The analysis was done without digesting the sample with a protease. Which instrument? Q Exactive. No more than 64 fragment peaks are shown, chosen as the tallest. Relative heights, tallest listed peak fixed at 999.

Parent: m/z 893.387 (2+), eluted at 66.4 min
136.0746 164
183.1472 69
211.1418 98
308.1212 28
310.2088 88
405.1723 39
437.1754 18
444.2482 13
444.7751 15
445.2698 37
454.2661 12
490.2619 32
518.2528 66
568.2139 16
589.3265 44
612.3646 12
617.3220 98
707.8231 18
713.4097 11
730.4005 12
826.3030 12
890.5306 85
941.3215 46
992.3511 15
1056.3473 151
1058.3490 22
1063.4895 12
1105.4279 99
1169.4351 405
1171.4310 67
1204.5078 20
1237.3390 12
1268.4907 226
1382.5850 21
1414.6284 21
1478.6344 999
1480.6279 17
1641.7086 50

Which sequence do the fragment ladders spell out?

Charge 2+ and m/z 893.387 put the neutral mass of the precursor at 1784.759 Da.

Starting from water plus a proton (19.018), the y series reads from the C-terminus:
y? 437.1754: +418.1576 = an unread stretch
y? 568.2139: +131.0385 = M
y? 826.3030: +258.0891 = tentatively E + E
y? 941.3215: +115.0185 = D
y? 1056.3473: +115.0258 = D
y? 1169.4351: +113.0878 = L/I
y? 1268.4907: +99.0556 = V
y? 1478.6344: +210.1437 = perhaps L/I + P (order unknown)
y? 1641.7086: +163.0742 = Y
Subtracting the last y ion from MH+: 144.06 = perhaps G + S (order unknown)

b series, read from the N-terminus, beginning at a proton (1.007):
b? 308.1212: +307.1139 = an unread stretch
b? 405.1723: +97.0511 = P
b? 518.2528: +113.0805 = L/I
b? 617.3220: +99.0692 = V
b? 730.4005: +113.0785 = L/I

These singly charged ions give only part of the sequence: {144.06}YPLVLDD{258.0891}M{418.1576}. L is written for L/I.

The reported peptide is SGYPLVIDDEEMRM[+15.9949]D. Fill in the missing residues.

SG weighs 144.053, for the gap of 144.06.
EE weighs 258.085, for the gap of 258.0891.
RM[+15.9949]D weighs 418.163, for the gap of 418.1576.
Its calculated mass is 1784.760 Da, and the precursor gives 1784.759.

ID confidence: 90%
Other contenders: SGYPLVIDDEEM[+15.9949]RMD - 5%
Interpreted peaks (first sequence): {"437.1754": "y3 +RM[+15.9949]D", "568.2139": "y4 +M", "826.3030": "y6 +EE", "941.3215": "y7 +D", "1056.3473": "y8 +D", "1169.4351": "y9 +I", "1268.4907": "y10 +V", "1478.6344": "y12 +PL", "1641.7086": "y13 +Y", "308.1212": "b3 +SGY", "405.1723": "b4 +P", "518.2528": "b5 +L", "617.3220": "b6 +V", "730.4005": "b7 +I", "992.3511": "y8-CH4SO", "1105.4279": "y9-CH4SO", "1204.5078": "y10-CH4SO", "1414.6284": "y12-CH4SO", "490.2619": "a5", "589.3265": "a6", "183.1472": "PL-CO internal", "211.1418": "PL internal", "310.2088": "PLV internal", "136.0746": "immonium Y"}